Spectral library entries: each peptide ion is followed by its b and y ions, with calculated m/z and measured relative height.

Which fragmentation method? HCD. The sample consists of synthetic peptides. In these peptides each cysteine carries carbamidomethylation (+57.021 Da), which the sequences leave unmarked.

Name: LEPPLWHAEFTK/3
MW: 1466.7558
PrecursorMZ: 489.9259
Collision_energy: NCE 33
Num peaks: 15
147.113 23 y1
243.134 50 b2
248.160 23 y2
366.687 6 y6++
395.229 16 y3
437.235 3 b7++
459.727 12 y7++
516.269 10 y8++
564.795 80 y9++
595.309 27 y5
613.322 100 y10++
732.367 28 y6
918.447 30 y7
1031.531 12 y8
1128.584 17 y9

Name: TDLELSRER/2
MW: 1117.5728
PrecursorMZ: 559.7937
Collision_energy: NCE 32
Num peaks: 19
175.119 16 y1
217.082 8 b2
274.151 1 y4++
304.162 2 y2
330.166 5 b3
330.693 9 y5++
395.214 3 y6++
451.756 100 y7++
459.209 5 b4
460.263 1 y3
509.270 4 y8++
547.295 3 y4
572.293 1 b5
659.325 1 b6
660.379 2 y5
789.421 2 y6
815.426 1 b7
902.505 1 y7
944.468 6 b8

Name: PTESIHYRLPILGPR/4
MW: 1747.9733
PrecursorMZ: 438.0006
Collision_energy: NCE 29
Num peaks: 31
175.119 17 y1
199.108 6 b2
221.642 4 y4++
272.172 10 y2
326.711 5 y6++
328.150 3 b3
329.193 62 y3
333.166 9 b6++
366.529 26 b9+++
398.880 39 b10+++
407.912 32 y10+++
415.182 11 b4
436.575 30 b11+++
442.277 83 y4
445.607 4 y11+++
461.303 6 y8++
474.270 5 b12+++
474.617 13 y12+++
492.749 11 b8++
517.632 20 y13+++
528.266 5 b5
542.835 76 y9++
549.291 40 b9++
551.314 100 y14+++
597.817 16 b10++
611.364 44 y10++
652.414 9 y6
654.359 32 b11++
667.906 8 y11++
711.422 46 y12++
775.944 5 y13++

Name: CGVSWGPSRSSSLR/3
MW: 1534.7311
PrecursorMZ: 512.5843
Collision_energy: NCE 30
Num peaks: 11
175.119 6 y1
218.059 20 b2
317.128 17 b3
404.160 2 b4
445.246 7 y8++
473.757 42 y9++
549.299 1 y5
566.797 30 y10++
610.313 100 y11++
659.847 32 y12++
688.357 33 y13++

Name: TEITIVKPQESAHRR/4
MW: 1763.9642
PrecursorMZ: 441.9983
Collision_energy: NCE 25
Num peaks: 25
175.119 3 y1
231.098 43 b2
234.643 1 y3++
313.678 5 y5++
327.506 3 y8+++
344.182 4 b3
370.204 3 y9+++
378.199 1 y6++
393.242 1 b7++
403.227 6 y10+++
440.921 23 y11+++
441.768 1 b8++
445.229 2 b4
468.279 1 y3
474.604 88 y12+++
490.755 37 y8++
512.299 100 y13+++
554.802 18 y9++
555.313 17 y14+++
604.336 41 y10++
613.835 1 b11++
626.348 1 y5
660.878 23 y11++
711.402 18 y12++
980.502 1 y8

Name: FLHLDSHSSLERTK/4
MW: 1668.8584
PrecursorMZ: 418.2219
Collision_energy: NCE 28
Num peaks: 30
147.113 12 y1
202.634 2 y3++
248.160 2 y2
261.160 8 b2
319.842 8 y8+++
323.698 3 y5++
342.166 1 b9+++
348.853 46 y9+++
367.214 5 y6++
387.195 4 y10+++
398.219 13 b3
404.262 3 y3
410.730 26 y7++
424.890 11 y11+++
425.714 3 b7++
469.230 2 b8++
470.576 100 y12+++
479.259 13 y8++
508.271 15 y13+++
512.746 1 b9++
522.775 13 y9++
533.304 11 y4
580.289 19 y10++
626.330 11 b5
636.831 18 y11++
646.388 9 y5
705.360 2 y12++
713.362 2 b6
733.420 13 y6
820.452 15 y7

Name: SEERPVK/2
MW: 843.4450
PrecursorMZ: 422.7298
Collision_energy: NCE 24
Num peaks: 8
147.113 100 y1
217.082 31 b2
314.692 45 y5++
379.214 26 y6++
499.335 37 y4
502.226 13 b4
628.378 77 y5
698.347 80 b6

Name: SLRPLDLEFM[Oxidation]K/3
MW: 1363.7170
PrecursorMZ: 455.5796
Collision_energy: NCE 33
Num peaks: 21
147.113 17 y1
179.116 3 b3++
201.123 23 b2
227.642 2 b4++
284.184 2 b5++
294.148 23 y2
341.698 8 b6++
342.175 5 y5++
357.224 34 b3
398.240 4 b7++
441.217 44 y3
454.277 5 b4
536.295 1 b9++
567.361 12 b5
570.259 31 y4
582.808 17 y9++
639.350 3 y10++
682.388 100 b6
795.472 14 b7
798.370 6 y6
924.515 3 b8

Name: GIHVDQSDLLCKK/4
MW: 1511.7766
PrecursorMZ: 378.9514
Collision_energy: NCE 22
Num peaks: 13
147.113 21 y1
261.637 16 b5++
308.172 18 b3
331.207 48 y5++
388.720 39 y6++
432.236 100 y7++
435.238 20 y3
448.231 47 y11+++
485.926 17 y12+++
496.266 8 y8++
522.267 16 b5
548.323 24 y4
553.779 20 y9++

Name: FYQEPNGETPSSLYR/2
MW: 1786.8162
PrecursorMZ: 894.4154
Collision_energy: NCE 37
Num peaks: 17
175.119 18 y1
311.139 24 b2
338.182 8 y2
439.198 9 b3
451.266 5 y3
538.298 6 y4
568.240 3 b4
610.799 1 y11++
625.330 4 y5
722.383 55 y6
823.431 31 y7
952.473 7 y8
1009.495 20 y9
1123.538 15 y10
1220.591 100 y11
1349.633 11 y12
1477.692 3 y13

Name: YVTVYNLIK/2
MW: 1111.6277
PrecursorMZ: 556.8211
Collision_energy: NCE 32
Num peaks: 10
147.113 15 y1
260.197 12 y2
263.139 42 b2
364.187 12 b3
373.281 9 y3
487.324 12 y4
650.387 44 y5
749.456 15 y6
850.503 100 y7
949.572 6 y8

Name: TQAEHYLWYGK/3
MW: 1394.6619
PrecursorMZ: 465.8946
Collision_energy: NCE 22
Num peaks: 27
147.113 1 y1
204.134 3 y2
230.114 18 b2
284.130 2 b5++
301.151 1 b3
333.684 1 y5++
365.661 3 b6++
367.198 4 y3
415.216 2 y6++
422.203 1 b7++
430.193 1 b4
483.745 11 y7++
515.243 1 b8++
548.267 4 y8++
553.277 10 y4
567.252 4 b5
583.785 100 y9++
596.775 1 b9++
625.285 1 b10++
647.814 14 y10++
666.361 6 y5
730.315 1 b6
829.424 5 y6
843.400 1 b7
966.483 1 y7
1029.479 1 b8
1095.526 1 y8

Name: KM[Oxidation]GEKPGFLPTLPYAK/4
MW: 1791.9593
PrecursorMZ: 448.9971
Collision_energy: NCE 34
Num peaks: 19
147.113 27 y1
218.150 41 y2
239.637 37 y4++
276.138 3 b2
333.159 5 b3
381.213 32 y3
446.223 10 b8++
462.202 4 b4
478.266 100 y4
502.765 33 b9++
551.292 6 b10++
590.297 6 b5
591.350 4 y5
601.816 15 b11++
658.358 3 b12++
692.398 1 y6
744.371 1 b7
891.439 2 b8
1004.523 6 b9

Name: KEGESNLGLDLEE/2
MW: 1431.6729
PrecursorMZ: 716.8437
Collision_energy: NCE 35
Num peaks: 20
148.060 81 y1
258.145 6 b2
277.103 19 y2
315.166 11 b3
379.688 2 b7++
390.187 5 y3
408.198 3 b8++
444.209 15 b4
464.740 3 b9++
522.254 8 b10++
531.241 7 b5
643.317 2 b12++
645.284 26 b6
758.368 41 b7
815.389 38 b8
928.473 23 b9
1043.500 100 b10
1118.521 9 y10
1156.584 15 b11
1285.627 3 b12